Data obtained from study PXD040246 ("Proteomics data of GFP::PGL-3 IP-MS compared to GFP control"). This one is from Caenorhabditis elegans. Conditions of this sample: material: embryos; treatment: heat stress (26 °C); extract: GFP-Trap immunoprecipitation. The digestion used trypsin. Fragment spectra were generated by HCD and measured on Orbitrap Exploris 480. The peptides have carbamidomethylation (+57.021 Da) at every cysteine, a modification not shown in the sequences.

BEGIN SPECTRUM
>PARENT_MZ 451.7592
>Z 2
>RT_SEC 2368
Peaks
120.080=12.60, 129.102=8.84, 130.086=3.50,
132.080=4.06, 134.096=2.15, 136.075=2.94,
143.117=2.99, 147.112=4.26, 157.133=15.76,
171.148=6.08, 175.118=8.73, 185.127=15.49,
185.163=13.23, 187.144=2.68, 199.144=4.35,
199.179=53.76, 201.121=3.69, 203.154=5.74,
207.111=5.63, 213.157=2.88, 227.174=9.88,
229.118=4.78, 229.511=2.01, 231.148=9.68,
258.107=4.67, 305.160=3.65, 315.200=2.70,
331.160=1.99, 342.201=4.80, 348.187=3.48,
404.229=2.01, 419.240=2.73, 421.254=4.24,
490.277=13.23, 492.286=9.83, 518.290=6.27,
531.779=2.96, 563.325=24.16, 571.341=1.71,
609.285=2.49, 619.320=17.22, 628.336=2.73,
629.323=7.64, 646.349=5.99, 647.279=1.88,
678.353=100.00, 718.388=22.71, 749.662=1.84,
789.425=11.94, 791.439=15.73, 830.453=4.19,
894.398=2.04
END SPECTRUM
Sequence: LAVEAMLR
Estimated confidence: 0.99
Runners-up: none close
Elemental formula: C39H71N11O11S | Explained intensity: 22% | Cleavages seen: 6 of 7 | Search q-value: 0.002 | Species: Caenorhabditis elegans | Observed mass: 901.504 Da | Residues whose order the peaks leave open: M6-L7
Peak identities:
| m/z | ion |
|---|---|
| 175.118 | y1 |
| 419.240 | y3 |
| 490.277 | y4 |
| 619.320 | y5 |
| 718.388 | y6 |
| 789.425 | y7 |
| 185.127 | b2 |
| 157.133 | a2 |